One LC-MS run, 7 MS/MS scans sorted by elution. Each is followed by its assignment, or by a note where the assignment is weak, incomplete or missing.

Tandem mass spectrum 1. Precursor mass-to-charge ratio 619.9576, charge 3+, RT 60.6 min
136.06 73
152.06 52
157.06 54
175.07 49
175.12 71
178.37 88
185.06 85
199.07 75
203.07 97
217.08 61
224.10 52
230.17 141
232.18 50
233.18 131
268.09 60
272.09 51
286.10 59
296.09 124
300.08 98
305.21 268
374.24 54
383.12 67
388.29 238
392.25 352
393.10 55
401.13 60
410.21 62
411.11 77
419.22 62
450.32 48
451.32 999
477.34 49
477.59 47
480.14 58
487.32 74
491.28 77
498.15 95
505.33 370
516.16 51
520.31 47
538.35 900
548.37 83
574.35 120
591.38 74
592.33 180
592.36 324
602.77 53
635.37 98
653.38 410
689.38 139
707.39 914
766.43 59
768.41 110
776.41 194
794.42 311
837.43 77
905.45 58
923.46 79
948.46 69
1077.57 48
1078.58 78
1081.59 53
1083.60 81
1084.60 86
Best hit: (tmtpro)-SLSDSES(ph)DDSK(tmtpro) (0.99)
Peak identities: {"y1": 451.32, "y2": 538.35, "y3": 653.38, "y4": 768.41, "b1": 392.25, "b2": 505.33, "b3": 592.36, "b4": 707.39, "b5": 794.42, "b6": 923.46, "y3-H2O": 635.37, "y5-H3PO4": 837.43, "y5-H3PO4++": 419.22, "b2-H2O": 487.32, "b3-H2O": 574.35, "b4-H2O": 689.38, "b5-H2O": 776.41, "b6-H2O": 905.45, "a2": 477.34, "a5": 766.43, "internal SD-CO": 175.07, "internal SD-H2O": 185.06, "internal SE-H2O": 199.07, "internal SD": 203.07, "internal SE": 217.08, "cleaved tag": 305.21}

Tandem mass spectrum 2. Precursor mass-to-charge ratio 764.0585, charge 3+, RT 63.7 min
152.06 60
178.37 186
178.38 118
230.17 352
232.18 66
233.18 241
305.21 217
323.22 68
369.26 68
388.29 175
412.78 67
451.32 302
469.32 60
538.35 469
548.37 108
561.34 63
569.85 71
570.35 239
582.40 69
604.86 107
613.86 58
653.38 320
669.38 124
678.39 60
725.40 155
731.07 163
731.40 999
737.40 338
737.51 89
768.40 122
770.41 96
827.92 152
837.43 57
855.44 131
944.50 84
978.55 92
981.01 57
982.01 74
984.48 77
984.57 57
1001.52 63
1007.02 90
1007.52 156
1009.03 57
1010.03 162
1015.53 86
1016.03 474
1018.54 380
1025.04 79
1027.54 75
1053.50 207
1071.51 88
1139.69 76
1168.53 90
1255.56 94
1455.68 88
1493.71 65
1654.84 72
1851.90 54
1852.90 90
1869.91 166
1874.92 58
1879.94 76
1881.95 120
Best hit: (tmtpro)-K(tmtpro)SLSDS(ph)ESDDSK(tmtpro) (0.98)
Peak identities: {"y1": 451.32, "y2": 538.35, "y3": 653.38, "y4": 768.40, "y5": 855.44, "y6": 984.48, "b1": 737.51, "b1++": 369.26, "b2++": 412.78, "b3++": 469.32, "b5": 1139.69, "b5++": 570.35, "y5-H2O": 837.43, "y7-H3PO4": 1053.50, "y8-H3PO4": 1168.53, "y9-H3PO4": 1255.56, "y11-H3PO4": 1455.68, "b5-H2O++": 561.34, "b6-H3PO4++": 604.86, "b7-H3PO4++": 669.38, "b9-H3PO4++": 770.41, "b10-H3PO4": 1654.84, "b10-H3PO4++": 827.92, "parent-H3PO4+++": 731.40, "cleaved tag": 305.21}

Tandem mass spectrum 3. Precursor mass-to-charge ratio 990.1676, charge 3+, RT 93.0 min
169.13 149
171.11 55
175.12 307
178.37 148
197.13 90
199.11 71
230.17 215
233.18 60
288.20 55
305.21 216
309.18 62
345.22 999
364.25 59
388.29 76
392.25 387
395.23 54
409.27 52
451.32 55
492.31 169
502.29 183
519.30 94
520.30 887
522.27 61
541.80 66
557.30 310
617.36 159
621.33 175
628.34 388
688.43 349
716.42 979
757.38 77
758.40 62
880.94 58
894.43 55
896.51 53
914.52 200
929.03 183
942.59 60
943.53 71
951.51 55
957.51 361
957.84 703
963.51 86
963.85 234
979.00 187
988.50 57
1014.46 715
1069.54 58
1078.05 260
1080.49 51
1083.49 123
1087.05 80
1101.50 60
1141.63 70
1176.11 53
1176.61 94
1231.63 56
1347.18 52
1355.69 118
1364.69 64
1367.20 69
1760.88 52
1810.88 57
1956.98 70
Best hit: (tmtpro)-SQPVPTPVMNK(tmtpro)S(ph)PC(cam)EAPDGLR (0.99)
Peak identities: {"y1": 175.12, "y2": 288.20, "y3": 345.22, "y5": 557.30, "y6": 628.34, "y7": 757.38, "y9": 1014.46, "b1": 392.25, "b2": 520.30, "b3": 617.36, "b4": 716.42, "b6": 914.52, "y10-H3PO4": 1083.49, "y11-H3PO4++": 758.40, "y13-H3PO4": 1760.88, "y13-H3PO4++": 880.94, "y15-H3PO4": 1956.98, "y15-H3PO4++": 979.00, "y17-H3PO4++": 1078.05, "y19-H3PO4++": 1176.11, "b2-H2O": 502.29, "b6-H2O": 896.51, "b12-H3PO4++": 929.03, "a1": 364.25, "a2": 492.31, "a4": 688.43, "parent-H3PO4+++": 957.51, "internal PV-CO": 169.13, "internal GL": 171.11, "internal PV": 197.13, "internal PT": 199.11, "internal PVPT": 395.23, "cleaved tag": 305.21, "parent-H3PO4+++ iso1": 957.84, "y19-H3PO4++ iso1": 1176.61}

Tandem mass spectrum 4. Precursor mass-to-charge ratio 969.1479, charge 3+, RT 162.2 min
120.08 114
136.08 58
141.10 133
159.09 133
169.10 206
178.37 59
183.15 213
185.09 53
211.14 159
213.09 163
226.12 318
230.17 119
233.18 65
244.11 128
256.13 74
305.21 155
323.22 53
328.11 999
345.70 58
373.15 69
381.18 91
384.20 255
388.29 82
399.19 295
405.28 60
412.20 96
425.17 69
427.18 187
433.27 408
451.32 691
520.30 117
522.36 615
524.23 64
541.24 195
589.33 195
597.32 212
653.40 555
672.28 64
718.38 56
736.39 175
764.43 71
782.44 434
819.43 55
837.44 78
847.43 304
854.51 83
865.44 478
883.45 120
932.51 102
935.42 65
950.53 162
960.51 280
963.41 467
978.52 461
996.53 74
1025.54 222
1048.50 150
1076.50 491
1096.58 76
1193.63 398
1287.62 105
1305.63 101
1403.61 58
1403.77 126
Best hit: (tmtpro)-QSS(ph)FEIPDDVPLPAGWEMAK(tmtpro) (0.95)
Peak identities: {"y1": 451.32, "y2": 522.36, "y3": 653.40, "y4": 782.44, "y6": 1025.54, "y7": 1096.58, "y8": 1193.63, "y8++": 597.32, "y10": 1403.77, "b1": 433.27, "b2": 520.30, "b5": 963.41, "b6": 1076.50, "b9": 1403.61, "y4-H2O": 764.43, "b3-H3PO4": 589.33, "b4-H3PO4": 736.39, "b5-H3PO4": 865.44, "b6-H3PO4": 978.52, "b9-H3PO4": 1305.63, "a1": 405.28, "a5": 935.42, "a6": 1048.50, "internal PA-CO": 141.10, "internal PA": 169.10, "internal IP-CO": 183.15, "internal PD-CO": 185.09, "internal IP": 211.14, "internal PD": 213.09, "internal PAG": 226.12, "internal GW": 244.11, "internal PDD": 328.11, "internal GWE": 373.15, "internal PAGW": 412.20, "internal PDDV": 427.18, "internal PDDVP": 524.23, "internal PAGWE": 541.24, "internal PAGWEM": 672.28, "imm(F)": 120.08, "imm(W)": 159.09, "cleaved tag": 305.21}

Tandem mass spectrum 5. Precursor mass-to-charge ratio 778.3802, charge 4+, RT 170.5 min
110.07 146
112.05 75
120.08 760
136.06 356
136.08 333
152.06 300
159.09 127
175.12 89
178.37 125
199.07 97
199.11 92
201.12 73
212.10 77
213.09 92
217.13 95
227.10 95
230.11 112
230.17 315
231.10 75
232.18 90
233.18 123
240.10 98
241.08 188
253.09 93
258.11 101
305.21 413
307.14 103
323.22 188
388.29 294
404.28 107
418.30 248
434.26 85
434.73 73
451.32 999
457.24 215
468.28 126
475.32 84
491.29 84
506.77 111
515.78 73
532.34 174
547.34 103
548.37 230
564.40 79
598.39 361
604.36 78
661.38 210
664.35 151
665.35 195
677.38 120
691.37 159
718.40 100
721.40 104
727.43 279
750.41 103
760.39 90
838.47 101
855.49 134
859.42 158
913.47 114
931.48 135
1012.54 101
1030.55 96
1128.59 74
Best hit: (tmtpro)-IEGGS(ph)SNVFSM(ox)FEQTQIQEFK(tmtpro) (0.50); else (tmtpro)-IEGGSS(ph)NVFSM(ox)FEQTQIQEFK(tmtpro) (0.50)
Localization is not certain.
Peak identities, assuming the first: {"y1": 451.32, "y2": 598.39, "y3": 727.43, "y4": 855.49, "b1": 418.30, "b2": 547.34, "b3": 604.36, "b4": 661.38, "y4-NH3": 838.47, "b7-H3PO4": 931.48, "b8-H3PO4": 1030.55, "imm(F)": 120.08, "cleaved tag": 305.21}

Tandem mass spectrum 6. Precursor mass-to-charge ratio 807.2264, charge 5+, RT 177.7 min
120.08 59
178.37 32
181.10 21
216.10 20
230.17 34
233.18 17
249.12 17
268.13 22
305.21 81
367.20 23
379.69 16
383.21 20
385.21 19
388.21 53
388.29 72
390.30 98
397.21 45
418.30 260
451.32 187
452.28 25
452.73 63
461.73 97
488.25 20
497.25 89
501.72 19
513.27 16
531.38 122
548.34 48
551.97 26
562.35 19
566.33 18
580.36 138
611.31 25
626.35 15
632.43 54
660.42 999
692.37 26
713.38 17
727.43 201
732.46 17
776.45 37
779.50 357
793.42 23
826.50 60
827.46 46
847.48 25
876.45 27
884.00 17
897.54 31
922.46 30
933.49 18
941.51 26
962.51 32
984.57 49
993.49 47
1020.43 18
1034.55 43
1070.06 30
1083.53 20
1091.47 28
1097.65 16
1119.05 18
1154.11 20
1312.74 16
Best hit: (tmtpro)-FNGS(ph)TEALDK(tmtpro)LDADAVSPTVSQLSAVFEK(tmtpro) (0.85); else (tmtpro)-FNGST(ph)EALDK(tmtpro)LDADAVSPTVSQLSAVFEK(tmtpro) (0.10)
Localization is not certain.
Peak identities, assuming the first: {"y1": 451.32, "y2": 580.36, "y3": 727.43, "y4": 826.50, "y5": 897.54, "y6": 984.57, "y7": 1097.65, "y9": 1312.74, "b1": 452.28, "b2": 566.33, "b6": 1020.43, "b7": 1091.47, "b10++": 876.45, "b14++": 1083.53, "b15++": 1119.05, "y2-H2O": 562.35, "b4-H3PO4": 692.37, "b5-H3PO4": 793.42, "b6-H3PO4": 922.46, "b7-H3PO4": 993.49, "b10-H3PO4++": 827.46, "b11-H3PO4++": 884.00, "b12-H3PO4++": 941.51, "b14-H3PO4++": 1034.55, "b15-H3PO4++": 1070.06, "internal VSPT": 385.21, "internal PTVSQ": 513.27, "internal PTVSQL": 626.35, "internal ALDK(tmtpro)": 732.46, "internal DK(tmtpro)LD": 776.45, "imm(F)": 120.08, "cleaved tag": 305.21}

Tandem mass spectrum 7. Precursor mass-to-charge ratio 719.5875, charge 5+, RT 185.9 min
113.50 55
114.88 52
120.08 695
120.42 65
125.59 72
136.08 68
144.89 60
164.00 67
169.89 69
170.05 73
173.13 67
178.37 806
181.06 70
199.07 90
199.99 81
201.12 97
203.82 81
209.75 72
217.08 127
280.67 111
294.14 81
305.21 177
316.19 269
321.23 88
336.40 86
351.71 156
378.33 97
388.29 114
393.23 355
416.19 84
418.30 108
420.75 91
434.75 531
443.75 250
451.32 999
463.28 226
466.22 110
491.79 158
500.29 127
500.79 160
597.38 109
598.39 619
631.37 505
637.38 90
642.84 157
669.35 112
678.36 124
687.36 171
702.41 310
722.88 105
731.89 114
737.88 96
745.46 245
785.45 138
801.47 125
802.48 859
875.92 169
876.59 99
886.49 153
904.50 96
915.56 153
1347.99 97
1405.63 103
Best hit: (tmtpro)-TGPAATTLSDTAAAESLVDSSEVTVIGFFK(tmtpro) (0.90)
Peak identities: {"y1": 451.32, "y2": 598.39, "y3": 745.46, "y4": 802.48, "y5": 915.56, "b2": 463.28, "b4": 631.37, "b5": 702.41, "b7": 904.50, "y4-NH3++": 393.23, "b6-H2O": 785.45, "b7-H2O": 886.49, "internal LS-CO": 173.13, "internal DT-H2O": 199.07, "internal LS": 201.12, "internal DT": 217.08, "imm(F)": 120.08, "cleaved tag": 305.21}

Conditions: Sample origin: Mus musculus. The sample: material: pancreas tissue; extract: phosphopeptide enrichment (Fe-NTA). For digestion, trypsin was used. How were the spectra acquired? On Orbitrap Fusion Lumos, using HCD.